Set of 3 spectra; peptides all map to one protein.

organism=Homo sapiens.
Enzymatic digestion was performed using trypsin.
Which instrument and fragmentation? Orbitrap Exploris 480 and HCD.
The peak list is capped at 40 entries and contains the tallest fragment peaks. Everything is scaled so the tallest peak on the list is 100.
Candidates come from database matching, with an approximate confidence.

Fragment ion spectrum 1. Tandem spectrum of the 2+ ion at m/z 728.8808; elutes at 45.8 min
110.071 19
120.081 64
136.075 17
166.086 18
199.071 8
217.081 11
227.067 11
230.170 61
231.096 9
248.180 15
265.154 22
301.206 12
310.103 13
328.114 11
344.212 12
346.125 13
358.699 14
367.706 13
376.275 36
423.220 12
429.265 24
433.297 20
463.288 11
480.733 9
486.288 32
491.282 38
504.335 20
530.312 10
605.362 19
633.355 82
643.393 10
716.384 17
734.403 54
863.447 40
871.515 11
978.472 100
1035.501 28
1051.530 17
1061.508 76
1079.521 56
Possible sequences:
* [+229.1629]-AQGFTEDTIVF [near certain, 99%]
Ion assignments:
- 120.081: F immonium
- 166.086: y1+
- 199.071: internal DT-H2O
- 217.081: internal DT
- 230.170: intact tag
- 231.096: internal TE
- 265.154: y2+
- 301.206: b1+
- 328.114: internal TED-H2O
- 346.125: internal TED
- 429.265: b2+
- 486.288: b3+
- 605.362: a4+
- 633.355: b4+
- 734.403: b5+
- 863.447: b6+
- 978.472: b7+
- 1051.530: a8+
- 1061.508: b8-H2O+
- 1079.521: b8+

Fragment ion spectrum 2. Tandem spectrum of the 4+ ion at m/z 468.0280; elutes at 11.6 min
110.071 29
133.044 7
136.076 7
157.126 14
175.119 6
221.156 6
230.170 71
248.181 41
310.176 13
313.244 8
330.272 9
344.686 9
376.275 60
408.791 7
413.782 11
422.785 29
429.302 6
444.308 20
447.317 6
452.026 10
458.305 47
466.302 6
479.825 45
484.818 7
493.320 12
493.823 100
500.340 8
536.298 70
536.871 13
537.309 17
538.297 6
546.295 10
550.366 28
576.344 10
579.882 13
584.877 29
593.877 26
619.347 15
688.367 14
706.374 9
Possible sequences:
* EK[+229.1629]K[+229.1629]AALSM[+15.9949]C[+57.0215]K[+229.1629] [near certain, 99%]
Ion assignments:
- 133.044: C(cam) immonium
- 230.170: intact tag
- 376.275: y1+
- 413.782: b3-H2O++
- 422.785: b3++
- 429.302: internal K[+229.1629]A
- 452.026: parent-CH4SO++++
- 458.305: b4++
- 484.818: b5-H2O++
- 493.823: b5++
- 500.340: internal K[+229.1629]AA
- 536.298: y2+
- 550.366: b6++
- 584.877: b7-H2O++
- 593.877: b7++
- 706.374: y4-CH4SO+

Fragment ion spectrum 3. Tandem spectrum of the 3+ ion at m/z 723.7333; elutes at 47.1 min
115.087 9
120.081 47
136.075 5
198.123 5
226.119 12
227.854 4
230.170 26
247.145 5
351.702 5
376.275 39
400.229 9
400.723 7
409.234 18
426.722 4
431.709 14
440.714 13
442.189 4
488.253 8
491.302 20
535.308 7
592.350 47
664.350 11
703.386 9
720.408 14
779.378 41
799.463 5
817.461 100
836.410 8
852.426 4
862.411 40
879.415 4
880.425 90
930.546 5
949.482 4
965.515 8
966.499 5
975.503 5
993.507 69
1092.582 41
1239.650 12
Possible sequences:
* [+229.1629]-GFTEDTIVFLPQTDK[+229.1629] [near certain, 99%]
Ion assignments:
- 120.081: F immonium
- 198.123: internal PQ-CO
- 226.119: internal PQ
- 230.170: intact tag
- 247.145: internal VF
- 351.702: y4-H2O++
- 376.275: y1+
- 400.229: y5-H2O++
- 400.723: y5-NH3++
- 409.234: y5++
- 491.302: y2+
- 535.308: b3+
- 592.350: y3+
- 664.350: b4+
- 703.386: y4-NH3+
- 720.408: y4+
- 779.378: b5+
- 817.461: y5+
- 852.426: a6+
- 862.411: b6-H2O+
- 880.425: b6+
- 930.546: y6+
- 965.515: a7+
- 975.503: b7-H2O+
- 993.507: b7+
- 1092.582: b8+
- 1239.650: b9+

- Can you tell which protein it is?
  Prostaglandin-H2 D-isomerase (PTGDS, P41222).

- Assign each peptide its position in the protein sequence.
  EKKAALSMCK (57-66), AQGFTEDTIVF (169-179), GFTEDTIVFLPQTDK (171-185).

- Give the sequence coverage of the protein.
  The sequence coverage is 27 of 190 residues, equal to 14%.